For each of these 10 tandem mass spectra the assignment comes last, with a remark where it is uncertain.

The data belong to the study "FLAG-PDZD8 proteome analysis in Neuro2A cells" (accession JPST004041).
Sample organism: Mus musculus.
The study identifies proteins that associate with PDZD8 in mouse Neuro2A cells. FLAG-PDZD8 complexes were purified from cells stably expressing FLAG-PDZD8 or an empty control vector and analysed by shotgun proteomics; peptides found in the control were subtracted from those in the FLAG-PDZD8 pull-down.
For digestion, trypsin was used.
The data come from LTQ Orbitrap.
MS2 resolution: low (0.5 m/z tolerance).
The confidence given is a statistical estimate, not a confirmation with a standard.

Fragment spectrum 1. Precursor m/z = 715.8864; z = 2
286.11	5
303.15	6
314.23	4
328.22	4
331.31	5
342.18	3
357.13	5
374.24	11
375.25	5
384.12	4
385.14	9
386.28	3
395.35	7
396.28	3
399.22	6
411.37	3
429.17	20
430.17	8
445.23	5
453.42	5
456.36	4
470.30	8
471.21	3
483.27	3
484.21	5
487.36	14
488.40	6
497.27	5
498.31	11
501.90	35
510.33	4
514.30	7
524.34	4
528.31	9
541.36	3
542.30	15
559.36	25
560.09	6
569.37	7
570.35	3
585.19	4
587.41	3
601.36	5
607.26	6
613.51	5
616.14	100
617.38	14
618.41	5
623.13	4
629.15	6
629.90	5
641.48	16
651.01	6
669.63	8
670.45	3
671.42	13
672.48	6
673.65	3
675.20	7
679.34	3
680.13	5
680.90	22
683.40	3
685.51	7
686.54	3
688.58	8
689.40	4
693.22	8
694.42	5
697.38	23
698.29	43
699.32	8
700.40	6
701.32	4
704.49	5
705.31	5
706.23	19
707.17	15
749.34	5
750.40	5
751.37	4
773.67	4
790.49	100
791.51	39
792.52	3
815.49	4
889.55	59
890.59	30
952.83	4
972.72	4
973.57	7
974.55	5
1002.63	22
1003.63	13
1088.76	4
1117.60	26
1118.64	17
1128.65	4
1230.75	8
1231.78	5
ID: AEIDLVC(pam)ELAKR [0.75]
Neutral mass: 1429.758 Da
Interpreted peaks: y2 at 303.15, y3 at 374.24, y4 at 487.36, y6 at 790.49, y7 at 889.55, y8 at 1002.63, y8(2+) at 501.90, y9 at 1117.60, y9(2+) at 559.36, y10 at 1230.75, y10(2+) at 616.14, b3 at 314.23, b4 at 429.17, b5 at 542.30, b6 at 641.48, b7 at 815.49, b10 at 1128.65, y4-NH3 at 470.30, y11-H2O(2+) at 671.42, b5-H2O at 524.34, a5 at 514.30, b4 iso1 at 430.17, y4-NH3 iso1 at 471.21, y4 iso1 at 488.40, y6 iso1 at 791.51, y7 iso1 at 890.59, y8 iso1 at 1003.63, y9 iso1 at 1118.64, y10 iso1 at 1231.78

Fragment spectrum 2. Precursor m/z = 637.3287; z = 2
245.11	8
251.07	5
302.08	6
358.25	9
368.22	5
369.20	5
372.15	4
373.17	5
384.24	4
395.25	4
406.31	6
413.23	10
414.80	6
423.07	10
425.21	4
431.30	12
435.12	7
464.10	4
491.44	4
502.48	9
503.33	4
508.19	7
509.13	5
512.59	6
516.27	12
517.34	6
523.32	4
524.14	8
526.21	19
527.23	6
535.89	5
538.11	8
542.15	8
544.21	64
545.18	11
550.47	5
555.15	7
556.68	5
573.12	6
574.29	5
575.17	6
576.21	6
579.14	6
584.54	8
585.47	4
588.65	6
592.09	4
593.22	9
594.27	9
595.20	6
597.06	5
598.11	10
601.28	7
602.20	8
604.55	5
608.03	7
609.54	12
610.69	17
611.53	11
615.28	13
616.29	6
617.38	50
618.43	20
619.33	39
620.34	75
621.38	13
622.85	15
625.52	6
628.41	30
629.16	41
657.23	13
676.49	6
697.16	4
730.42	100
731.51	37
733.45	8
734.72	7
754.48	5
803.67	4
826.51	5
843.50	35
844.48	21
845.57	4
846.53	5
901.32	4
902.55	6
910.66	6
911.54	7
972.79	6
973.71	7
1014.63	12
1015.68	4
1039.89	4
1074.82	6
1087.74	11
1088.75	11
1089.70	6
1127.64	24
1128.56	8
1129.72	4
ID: GEDEIIDEILK [0.99]
Monoisotopic mass: 1272.6449 Da
Protein's organism: Mus musculus
Neutral mass: 1272.643 Da
Termini: one end was not made by the enzyme
Interpreted peaks: y3 at 373.17, y4 at 502.48, y5 at 617.38, y6 at 730.42, y7 at 843.50, y9 at 1087.74, b3 at 302.08, b4 at 431.30, b5 at 544.21, b6 at 657.23, b8 at 901.32, b9 at 1014.63, b10 at 1127.64, y7-NH3 at 826.51, b4-H2O at 413.23, b5-H2O at 526.21, a5 at 516.27, p-H2O(2+) at 628.41, p-NH3(2+) at 629.16, y4 iso1 at 503.33, b5-H2O iso1 at 527.23, b5 iso1 at 545.18, y5 iso1 at 618.43, y6 iso1 at 731.51, y7 iso1 at 844.48, b9 iso1 at 1015.68, b10 iso1 at 1128.56

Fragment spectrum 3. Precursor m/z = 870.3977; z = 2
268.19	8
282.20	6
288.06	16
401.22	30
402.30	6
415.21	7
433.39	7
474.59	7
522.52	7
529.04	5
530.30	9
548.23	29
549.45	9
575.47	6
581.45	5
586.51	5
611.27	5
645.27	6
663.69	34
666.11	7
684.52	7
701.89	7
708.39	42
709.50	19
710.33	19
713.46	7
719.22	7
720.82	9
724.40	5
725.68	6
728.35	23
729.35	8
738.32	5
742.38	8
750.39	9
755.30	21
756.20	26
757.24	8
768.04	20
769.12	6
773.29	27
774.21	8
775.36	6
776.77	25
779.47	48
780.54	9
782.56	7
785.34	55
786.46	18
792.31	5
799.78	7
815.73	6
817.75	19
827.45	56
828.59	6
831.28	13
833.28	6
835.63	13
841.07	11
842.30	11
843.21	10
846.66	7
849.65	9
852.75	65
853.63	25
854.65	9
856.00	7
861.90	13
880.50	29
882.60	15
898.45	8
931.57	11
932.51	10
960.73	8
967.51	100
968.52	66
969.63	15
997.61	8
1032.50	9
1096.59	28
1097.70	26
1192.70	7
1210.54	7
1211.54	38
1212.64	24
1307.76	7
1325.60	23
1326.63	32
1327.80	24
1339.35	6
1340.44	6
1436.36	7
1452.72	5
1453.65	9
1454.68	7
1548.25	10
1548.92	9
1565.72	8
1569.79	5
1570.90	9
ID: AVDENN(deam)ESTAC(cam)FLIR [0.50] or AVDEN(deam)NESTAC(cam)FLIR [0.50]
Protein's organism: Mus musculus
Neutral mass: 1738.781 Da
Interpreted peaks (first sequence): y2 at 288.06, y3 at 401.22, y4 at 548.23, y5 at 708.39, y6 at 779.47, y7 at 880.50, y8 at 967.51, y9 at 1096.59, y10 at 1211.54, y11 at 1325.60, y11(2+) at 663.69, y13 at 1569.79, y13(2+) at 785.34, b4 at 415.21, b7 at 773.29, b10 at 1032.50, b13 at 1452.72, b14 at 1565.72, y4-H2O at 530.30, b3-H2O at 268.19, b7-H2O at 755.30, b7-NH3 at 756.20, b8-H2O at 842.30, y3 iso1 at 402.30, y5 iso1 at 709.50, b7-NH3 iso1 at 757.24, b7 iso1 at 774.21, y6 iso1 at 780.54, y8 iso1 at 968.52, y10 iso1 at 1212.64

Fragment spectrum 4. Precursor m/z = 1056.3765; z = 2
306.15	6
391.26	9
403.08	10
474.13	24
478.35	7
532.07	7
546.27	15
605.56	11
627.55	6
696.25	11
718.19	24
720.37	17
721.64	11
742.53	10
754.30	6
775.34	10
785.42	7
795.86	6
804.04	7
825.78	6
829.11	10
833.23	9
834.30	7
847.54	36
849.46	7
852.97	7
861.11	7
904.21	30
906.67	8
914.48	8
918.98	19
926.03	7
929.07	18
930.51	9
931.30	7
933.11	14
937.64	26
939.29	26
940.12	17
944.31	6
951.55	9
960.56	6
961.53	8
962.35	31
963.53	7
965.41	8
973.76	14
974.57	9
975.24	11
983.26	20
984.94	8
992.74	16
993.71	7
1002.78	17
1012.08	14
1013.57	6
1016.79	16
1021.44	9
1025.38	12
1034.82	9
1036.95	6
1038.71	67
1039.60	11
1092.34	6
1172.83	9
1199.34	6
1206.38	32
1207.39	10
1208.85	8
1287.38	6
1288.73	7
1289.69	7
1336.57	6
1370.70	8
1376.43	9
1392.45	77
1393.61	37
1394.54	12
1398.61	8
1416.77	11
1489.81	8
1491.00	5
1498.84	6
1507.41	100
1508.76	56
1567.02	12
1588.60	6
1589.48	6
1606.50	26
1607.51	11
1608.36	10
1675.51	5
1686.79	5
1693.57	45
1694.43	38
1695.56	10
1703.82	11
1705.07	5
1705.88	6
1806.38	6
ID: YAALSVDGEDEDEGDDC(cam)TE + a sodium ion in place of a proton (+21.982 Da) (site open) [0.90]
Protein's organism: Mus musculus
Neutral mass: 2110.738 Da
Interpreted peaks: y4 at 546.27, y6 at 718.19, y8 at 962.35, y10 at 1206.38, y12 at 1392.45, y13 at 1507.41, y14 at 1606.50, y15 at 1693.57, b3 at 306.15, b7 at 720.37, b10 at 1021.44, y8-H2O at 944.31, y14-H2O at 1588.60, y15-H2O at 1675.51, a4 at 391.26, a5 at 478.35, y8 iso1 at 963.53, y10 iso1 at 1207.39, y12 iso1 at 1393.61, y14-H2O iso1 at 1589.48, y14 iso1 at 1607.51, y15 iso1 at 1694.43

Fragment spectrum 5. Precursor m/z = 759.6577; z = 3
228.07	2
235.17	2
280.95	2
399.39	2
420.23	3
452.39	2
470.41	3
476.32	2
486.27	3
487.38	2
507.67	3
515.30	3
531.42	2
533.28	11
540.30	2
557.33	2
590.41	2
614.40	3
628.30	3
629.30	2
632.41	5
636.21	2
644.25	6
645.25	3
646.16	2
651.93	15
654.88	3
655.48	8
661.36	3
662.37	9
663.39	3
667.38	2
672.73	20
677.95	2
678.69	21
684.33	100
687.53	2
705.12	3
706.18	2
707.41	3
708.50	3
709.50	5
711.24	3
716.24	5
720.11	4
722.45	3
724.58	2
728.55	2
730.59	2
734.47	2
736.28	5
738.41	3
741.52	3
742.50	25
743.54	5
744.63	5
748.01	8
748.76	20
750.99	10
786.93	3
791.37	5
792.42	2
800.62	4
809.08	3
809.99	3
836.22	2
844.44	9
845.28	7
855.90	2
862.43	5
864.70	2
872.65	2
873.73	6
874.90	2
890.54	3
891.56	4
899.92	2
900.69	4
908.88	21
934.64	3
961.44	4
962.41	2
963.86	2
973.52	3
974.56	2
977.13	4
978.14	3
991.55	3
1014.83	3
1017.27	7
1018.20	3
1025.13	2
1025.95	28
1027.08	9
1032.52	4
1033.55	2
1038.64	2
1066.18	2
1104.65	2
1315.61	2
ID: no confident match
Neutral mass: 2275.951 Da

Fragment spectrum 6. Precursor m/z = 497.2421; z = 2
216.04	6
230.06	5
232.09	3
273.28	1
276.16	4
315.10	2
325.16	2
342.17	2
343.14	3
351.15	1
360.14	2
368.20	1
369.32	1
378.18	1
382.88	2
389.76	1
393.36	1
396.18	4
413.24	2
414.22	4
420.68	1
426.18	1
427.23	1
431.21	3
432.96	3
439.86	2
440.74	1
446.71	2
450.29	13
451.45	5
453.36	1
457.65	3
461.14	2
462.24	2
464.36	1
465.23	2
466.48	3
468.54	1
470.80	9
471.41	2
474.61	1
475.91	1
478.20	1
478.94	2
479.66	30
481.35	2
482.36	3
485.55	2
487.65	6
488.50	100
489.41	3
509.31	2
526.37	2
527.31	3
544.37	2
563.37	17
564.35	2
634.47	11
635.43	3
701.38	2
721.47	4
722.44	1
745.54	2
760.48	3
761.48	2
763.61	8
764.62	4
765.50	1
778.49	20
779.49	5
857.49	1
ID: TNGSALC(pam)TR [0.90]
Monoisotopic mass: 992.4709 Da
Protein's organism: Mus musculus
Neutral mass: 992.470 Da
Interpreted peaks: y2 at 276.16, y3 at 450.29, y4 at 563.37, y5 at 634.47, y6 at 721.47, y7 at 778.49, b5 at 431.21, y7-H2O at 760.48, b4-NH3 at 343.14, b5-H2O at 413.24, b5-NH3 at 414.22, b6-H2O at 526.37, b6-NH3 at 527.31, p-H2O(2+) at 488.50, y3 iso1 at 451.45, y4 iso1 at 564.35, y5 iso1 at 635.43, y6 iso1 at 722.44, y7-H2O iso1 at 761.48, y7 iso1 at 779.49

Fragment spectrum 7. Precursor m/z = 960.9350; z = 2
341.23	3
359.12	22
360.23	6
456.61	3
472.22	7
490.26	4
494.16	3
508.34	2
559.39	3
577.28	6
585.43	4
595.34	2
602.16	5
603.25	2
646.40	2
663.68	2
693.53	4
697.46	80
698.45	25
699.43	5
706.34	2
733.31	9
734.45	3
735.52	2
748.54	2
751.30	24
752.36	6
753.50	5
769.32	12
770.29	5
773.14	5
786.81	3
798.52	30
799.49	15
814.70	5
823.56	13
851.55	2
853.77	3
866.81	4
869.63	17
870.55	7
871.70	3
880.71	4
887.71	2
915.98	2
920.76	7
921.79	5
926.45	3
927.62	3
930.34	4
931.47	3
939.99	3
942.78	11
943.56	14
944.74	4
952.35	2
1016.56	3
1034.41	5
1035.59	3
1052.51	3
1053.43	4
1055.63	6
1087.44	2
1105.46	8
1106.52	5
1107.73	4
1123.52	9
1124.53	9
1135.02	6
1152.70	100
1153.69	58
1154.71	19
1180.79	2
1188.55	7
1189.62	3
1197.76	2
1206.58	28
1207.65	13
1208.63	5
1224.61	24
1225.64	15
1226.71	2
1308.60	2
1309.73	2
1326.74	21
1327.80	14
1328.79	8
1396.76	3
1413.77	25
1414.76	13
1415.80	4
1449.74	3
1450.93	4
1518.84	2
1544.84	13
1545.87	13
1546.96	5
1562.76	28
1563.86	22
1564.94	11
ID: GSMTMSC(pam)PWATPQLPDK [0.90]
Monoisotopic mass: 1919.8580 Da
Protein's organism: Mus musculus
Neutral mass: 1919.855 Da
Interpreted peaks: y4 at 472.22, y6 at 697.46, y7 at 798.52, y8 at 869.63, y9 at 1055.63, y10 at 1152.70, y11 at 1326.74, y12 at 1413.77, y13 at 1544.84, y14(2+) at 823.56, b5 at 508.34, b6 at 595.34, b7 at 769.32, b9 at 1052.51, b10 at 1123.52, b11 at 1224.61, b13 at 1449.74, b14 at 1562.76, y3-H2O at 341.23, y8-H2O at 851.55, y11-NH3 at 1309.73, y12-NH3 at 1396.76, b5-H2O at 490.26, b6-H2O at 577.28, b7-H2O at 751.30, b9-H2O at 1034.41, b10-H2O at 1105.46, b11-H2O at 1206.58, b4-H2O or y3 at 359.12, y6 iso1 at 698.45, b7 iso1 at 770.29, y7 iso1 at 799.49, y8 iso1 at 870.55, b9-H2O iso1 at 1035.59, b10-H2O iso1 at 1106.52, y10 iso1 at 1153.69, b11-H2O iso1 at 1207.65, b11 iso1 at 1225.64, y11 iso1 at 1327.80, y12 iso1 at 1414.76, y13 iso1 at 1545.87, b14 iso1 at 1563.86

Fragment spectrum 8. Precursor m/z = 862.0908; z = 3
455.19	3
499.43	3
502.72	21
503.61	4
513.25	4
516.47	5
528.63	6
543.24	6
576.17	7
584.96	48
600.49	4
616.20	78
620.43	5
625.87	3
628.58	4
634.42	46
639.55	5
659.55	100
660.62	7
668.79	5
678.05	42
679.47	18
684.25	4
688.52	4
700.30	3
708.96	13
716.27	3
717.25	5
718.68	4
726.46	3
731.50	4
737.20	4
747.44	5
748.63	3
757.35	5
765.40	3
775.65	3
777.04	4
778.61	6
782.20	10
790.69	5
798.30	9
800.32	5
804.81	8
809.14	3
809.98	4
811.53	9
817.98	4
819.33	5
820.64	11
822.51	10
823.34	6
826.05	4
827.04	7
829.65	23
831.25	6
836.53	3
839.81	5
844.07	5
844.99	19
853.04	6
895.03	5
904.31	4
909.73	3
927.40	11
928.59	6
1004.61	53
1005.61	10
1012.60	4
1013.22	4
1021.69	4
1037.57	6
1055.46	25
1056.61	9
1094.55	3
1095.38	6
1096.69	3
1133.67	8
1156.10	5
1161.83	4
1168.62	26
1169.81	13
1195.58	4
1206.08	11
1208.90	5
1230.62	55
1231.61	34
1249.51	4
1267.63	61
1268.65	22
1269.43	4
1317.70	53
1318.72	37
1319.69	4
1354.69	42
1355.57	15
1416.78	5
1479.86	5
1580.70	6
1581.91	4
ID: C(pyrocam)VDGKGPTEQLVSPEPEVYEIVR [0.70]
Neutral mass: 2583.251 Da
Interpreted peaks: y4 at 516.47, y5 at 679.47, y6 at 778.61, y8 at 1004.61, y8(2+) at 502.72, y9 at 1133.67, y10 at 1230.62, y11 at 1317.70, y11(2+) at 659.55, y12 at 1416.78, y12(2+) at 708.96, y13(2+) at 765.40, y14(2+) at 829.65, y18(2+) at 1021.69, b5 at 543.24, b8 at 798.30, b9 at 927.40, b10 at 1055.46, b11 at 1168.62, b11(2+) at 584.96, b12 at 1267.63, b12(2+) at 634.42, b13 at 1354.69, b13(2+) at 678.05, b14(2+) at 726.46, b15 at 1580.70, b21(2+) at 1156.10, y14-H2O(2+) at 820.64, b9 iso1 at 928.59, y8 iso1 at 1005.61, b10 iso1 at 1056.61, b11 iso1 at 1169.81, y10 iso1 at 1231.61, b12 iso1 at 1268.65, y11 iso1 at 1318.72, b13 iso1 at 1355.57

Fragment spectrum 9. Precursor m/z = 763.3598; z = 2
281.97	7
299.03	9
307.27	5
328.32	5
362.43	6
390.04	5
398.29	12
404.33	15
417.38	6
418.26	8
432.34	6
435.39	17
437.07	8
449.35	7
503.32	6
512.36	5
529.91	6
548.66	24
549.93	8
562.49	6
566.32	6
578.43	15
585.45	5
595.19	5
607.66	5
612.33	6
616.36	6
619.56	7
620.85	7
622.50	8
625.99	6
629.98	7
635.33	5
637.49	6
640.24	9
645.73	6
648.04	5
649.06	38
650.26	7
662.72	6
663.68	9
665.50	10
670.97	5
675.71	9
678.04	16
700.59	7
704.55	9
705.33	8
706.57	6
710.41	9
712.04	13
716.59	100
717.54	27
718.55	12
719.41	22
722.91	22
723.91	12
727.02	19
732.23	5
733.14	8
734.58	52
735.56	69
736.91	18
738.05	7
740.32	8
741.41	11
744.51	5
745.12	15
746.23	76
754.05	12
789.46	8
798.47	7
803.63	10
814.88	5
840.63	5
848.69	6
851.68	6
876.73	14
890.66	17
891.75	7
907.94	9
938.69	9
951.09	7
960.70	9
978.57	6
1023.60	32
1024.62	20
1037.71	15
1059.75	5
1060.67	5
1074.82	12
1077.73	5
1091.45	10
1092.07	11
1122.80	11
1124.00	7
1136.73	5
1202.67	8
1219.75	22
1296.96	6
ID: NDC(pam)VFSQLLQC(cam)K [0.90]
Monoisotopic mass: 1524.7065 Da
Protein's organism: Mus musculus
Neutral mass: 1524.705 Da
Interpreted peaks: y2 at 307.27, y3 at 435.39, y4 at 548.66, y6 at 789.46, y7 at 876.73, y8 at 1023.60, y9 at 1122.80, y10 at 1296.96, y10(2+) at 649.06, b3 at 404.33, b4 at 503.32, b8 at 978.57, b10 at 1219.75, y3-H2O at 417.38, y3-NH3 at 418.26, b6-H2O at 719.41, b8-H2O at 960.70, b10-NH3 at 1202.67, a5 at 622.50, y8 iso1 at 1024.62

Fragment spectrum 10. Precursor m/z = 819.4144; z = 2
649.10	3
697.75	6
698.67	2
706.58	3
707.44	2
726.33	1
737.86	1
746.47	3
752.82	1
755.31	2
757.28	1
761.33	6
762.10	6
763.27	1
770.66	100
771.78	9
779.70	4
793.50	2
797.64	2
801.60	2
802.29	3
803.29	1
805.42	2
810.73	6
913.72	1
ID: KDS(ph)AQDVQAKQVLK [0.65]
Neutral mass: 1636.814 Da
Interpreted peaks: y12-H3PO4(2+) at 649.10, y13-H3PO4(2+) at 706.58, b7-H3PO4 at 726.33, p-H3PO4(2+) at 770.66